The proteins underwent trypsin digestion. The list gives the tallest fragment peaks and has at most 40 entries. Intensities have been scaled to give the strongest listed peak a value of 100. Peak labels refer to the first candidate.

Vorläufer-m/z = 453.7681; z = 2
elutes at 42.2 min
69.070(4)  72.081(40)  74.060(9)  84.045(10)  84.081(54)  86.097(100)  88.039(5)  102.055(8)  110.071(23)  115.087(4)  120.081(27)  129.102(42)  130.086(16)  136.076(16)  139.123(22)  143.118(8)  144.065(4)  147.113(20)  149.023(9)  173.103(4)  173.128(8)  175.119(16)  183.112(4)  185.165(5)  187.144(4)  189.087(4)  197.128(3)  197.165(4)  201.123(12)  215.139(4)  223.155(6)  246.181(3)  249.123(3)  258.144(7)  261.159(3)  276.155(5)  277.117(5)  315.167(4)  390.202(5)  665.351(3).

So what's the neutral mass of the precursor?
905.522 Da, i.e. (m/z − 1.00728) × 2.

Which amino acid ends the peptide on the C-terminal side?
The residue is lysine (K).

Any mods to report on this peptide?
No, none to report.

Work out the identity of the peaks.
147.113 is y1; 276.155 is y2; 665.351 is y5; 129.102 is y1-H2O; 130.086 is y1-NH3; 258.144 is y2-H2O; 390.202 is int(LFE); 84.045 is imm(E-H2O); 84.081 is imm(K-NH3); 86.097 is imm(L/I); 102.055 is imm(E); 120.081 is imm(F)

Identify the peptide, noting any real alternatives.
KLFELEK
Confidence: 0.90

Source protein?
Eh domain containing/past-1-related (A0A3Q0KGY0), residues 267 to 273.